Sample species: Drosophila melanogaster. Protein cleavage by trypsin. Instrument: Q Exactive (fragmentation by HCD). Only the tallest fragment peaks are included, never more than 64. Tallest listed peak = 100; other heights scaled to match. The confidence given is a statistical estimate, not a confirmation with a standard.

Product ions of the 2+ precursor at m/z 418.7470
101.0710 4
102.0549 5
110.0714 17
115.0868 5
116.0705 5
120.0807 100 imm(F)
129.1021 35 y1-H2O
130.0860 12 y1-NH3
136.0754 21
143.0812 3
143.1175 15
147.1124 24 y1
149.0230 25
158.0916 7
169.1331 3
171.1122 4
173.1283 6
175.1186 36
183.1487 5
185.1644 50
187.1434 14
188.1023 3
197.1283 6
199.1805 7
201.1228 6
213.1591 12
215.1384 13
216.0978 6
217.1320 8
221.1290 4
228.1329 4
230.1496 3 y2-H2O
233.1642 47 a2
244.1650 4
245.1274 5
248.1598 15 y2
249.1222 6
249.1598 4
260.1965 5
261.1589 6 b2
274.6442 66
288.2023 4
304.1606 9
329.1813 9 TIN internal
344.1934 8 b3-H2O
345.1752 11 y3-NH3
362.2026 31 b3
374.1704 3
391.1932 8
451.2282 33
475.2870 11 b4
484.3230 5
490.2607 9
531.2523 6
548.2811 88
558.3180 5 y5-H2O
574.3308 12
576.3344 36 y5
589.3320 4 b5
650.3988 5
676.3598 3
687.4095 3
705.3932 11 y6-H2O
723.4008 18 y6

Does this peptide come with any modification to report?
None.

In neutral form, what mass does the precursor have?
First m/z − 1.00728, then × 2: 835.479 Da.

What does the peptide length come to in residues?
7 amino acid residues.

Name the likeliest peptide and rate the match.
IFTINTK
Certainty: 99%

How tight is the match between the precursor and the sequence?
The calculated m/z comes out at 418.7475, for an error of -1.1 ppm.